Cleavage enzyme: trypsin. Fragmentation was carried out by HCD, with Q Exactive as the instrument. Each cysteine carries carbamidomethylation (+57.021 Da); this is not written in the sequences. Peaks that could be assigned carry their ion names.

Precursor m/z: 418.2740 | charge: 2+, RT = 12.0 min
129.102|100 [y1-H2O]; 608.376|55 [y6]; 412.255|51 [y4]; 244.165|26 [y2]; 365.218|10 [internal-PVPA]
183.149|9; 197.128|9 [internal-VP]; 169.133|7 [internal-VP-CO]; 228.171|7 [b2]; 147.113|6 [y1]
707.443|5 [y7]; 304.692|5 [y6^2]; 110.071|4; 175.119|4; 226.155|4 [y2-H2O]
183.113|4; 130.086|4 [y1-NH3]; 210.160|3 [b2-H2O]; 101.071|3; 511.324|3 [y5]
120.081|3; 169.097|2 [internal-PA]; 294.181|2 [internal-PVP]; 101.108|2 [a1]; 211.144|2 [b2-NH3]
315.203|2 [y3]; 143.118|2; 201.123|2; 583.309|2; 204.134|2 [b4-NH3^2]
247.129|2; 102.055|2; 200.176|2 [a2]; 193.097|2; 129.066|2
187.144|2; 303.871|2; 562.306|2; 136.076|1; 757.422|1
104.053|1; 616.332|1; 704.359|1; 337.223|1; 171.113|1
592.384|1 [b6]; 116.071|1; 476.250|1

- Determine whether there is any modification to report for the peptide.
  The answer is no.

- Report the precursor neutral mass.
  The neutral mass is 834.533 Da, from (m/z − 1.00728) × 2.

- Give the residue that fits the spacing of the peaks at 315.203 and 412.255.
  Measured gap 97.052 versus residue mass 97.053: a match to proline (P).

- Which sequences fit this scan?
  * KVPVPAPK	0.99

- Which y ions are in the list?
  y1, y2, y3, y4, y5, y6 and y7.

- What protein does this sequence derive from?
  Titin (TTN, Q8WZ42), residues 10971 to 10978.